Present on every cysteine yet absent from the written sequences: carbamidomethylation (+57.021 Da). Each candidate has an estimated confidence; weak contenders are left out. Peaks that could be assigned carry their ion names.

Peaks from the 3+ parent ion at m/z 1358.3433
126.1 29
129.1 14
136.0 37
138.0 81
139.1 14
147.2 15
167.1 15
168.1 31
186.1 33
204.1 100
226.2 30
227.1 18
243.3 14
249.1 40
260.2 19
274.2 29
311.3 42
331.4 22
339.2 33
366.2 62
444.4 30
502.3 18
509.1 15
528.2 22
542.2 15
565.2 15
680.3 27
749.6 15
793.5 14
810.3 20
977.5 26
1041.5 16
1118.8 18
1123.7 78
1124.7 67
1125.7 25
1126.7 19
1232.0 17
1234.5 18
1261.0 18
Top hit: no reliable match
Precursor neutral mass: 4072.008 Da

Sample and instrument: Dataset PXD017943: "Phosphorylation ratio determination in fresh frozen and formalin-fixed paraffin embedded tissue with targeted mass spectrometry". Source species: Homo sapiens. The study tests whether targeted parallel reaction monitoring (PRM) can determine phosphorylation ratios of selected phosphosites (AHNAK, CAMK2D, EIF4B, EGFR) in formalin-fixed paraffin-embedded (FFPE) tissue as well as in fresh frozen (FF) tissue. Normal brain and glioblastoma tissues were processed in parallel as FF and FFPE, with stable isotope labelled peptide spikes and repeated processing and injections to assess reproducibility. Recorded for this sample: material: fresh frozen brain tissue; clinical group: normal brain. Which instrument? Orbitrap Fusion Lumos. Fragment m/z values are accurate only to about 0.5.